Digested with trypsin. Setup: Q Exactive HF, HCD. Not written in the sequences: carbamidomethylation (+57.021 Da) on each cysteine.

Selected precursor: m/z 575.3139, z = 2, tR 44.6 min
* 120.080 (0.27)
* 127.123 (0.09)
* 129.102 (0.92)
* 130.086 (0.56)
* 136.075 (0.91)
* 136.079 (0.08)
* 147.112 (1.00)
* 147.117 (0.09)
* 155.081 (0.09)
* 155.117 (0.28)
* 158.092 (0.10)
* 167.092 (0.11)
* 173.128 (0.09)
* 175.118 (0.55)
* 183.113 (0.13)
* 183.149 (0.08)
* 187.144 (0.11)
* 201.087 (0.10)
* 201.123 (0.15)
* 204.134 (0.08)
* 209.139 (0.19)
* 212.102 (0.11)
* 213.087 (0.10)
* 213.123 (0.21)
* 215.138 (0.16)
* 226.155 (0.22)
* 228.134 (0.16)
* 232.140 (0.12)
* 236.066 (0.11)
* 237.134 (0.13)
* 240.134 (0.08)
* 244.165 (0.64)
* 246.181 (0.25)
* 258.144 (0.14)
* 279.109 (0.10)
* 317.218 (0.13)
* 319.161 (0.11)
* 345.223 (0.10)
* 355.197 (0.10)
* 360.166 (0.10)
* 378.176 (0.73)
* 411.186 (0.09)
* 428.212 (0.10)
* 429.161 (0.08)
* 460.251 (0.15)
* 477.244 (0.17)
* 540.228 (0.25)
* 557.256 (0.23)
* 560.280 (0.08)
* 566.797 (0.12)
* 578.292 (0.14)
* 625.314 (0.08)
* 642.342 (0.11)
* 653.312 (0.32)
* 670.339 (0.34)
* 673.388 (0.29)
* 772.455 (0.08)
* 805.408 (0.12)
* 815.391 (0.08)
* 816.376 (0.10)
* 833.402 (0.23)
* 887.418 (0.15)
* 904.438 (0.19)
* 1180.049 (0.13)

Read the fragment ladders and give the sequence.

The precursor at m/z 575.3139, charge 2+, has a neutral mass of 1148.613 Da.

Reading the y ions from the C-terminus, with water plus a proton (19.018) as the start:
y1 147.112: +128.094 = K
y2 246.181: +99.069 = V
y3 317.218: +71.037 = A
Remaining mass between the last y ion and MH+: 832.40 = a stretch of undetermined residues

The b series is read from the N-terminus and starts from a proton (1.007):
b1 155.117: +154.110 = K with the terminal +26.02
b 428.212: +273.095 = possibly C(+57.02) + L/I, or S + W
b 557.256: +129.044 = E
b 670.339: +113.083 = L/I
b 833.402: +163.063 = Y
b 904.438: +71.036 = A
The whole peptide (MH+ - H2O) lies 227.17 above the last b ion, matching possibly K + V

So far the sequence reads [+26.0157]-K(273.095 Da)ELYAVK, with masses in place of the unread parts. Each L may be isoleucine.

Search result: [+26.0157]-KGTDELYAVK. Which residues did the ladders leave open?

- GTD: calculated 273.096, observed 273.095
Total: 1148.608 Da calculated, 1148.613 Da from the precursor.

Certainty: strong, 85%
Fragment assignments:
147.112	y1
129.102	y1-H2O
136.075	immonium Y
130.086	y1-NH3
670.339	b6
653.312	b6-NH3
155.117	b1
540.228	b5-NH3
246.181	y2
557.256	b5
833.402	b7
904.438	b8
887.418	b8-NH3
317.218	y3
566.797	precursor-NH3^2+
805.408	a7
642.342	a6
428.212	b4
816.376	b7-NH3
127.123	a1
411.186	b4-NH3
815.391	b7-H2O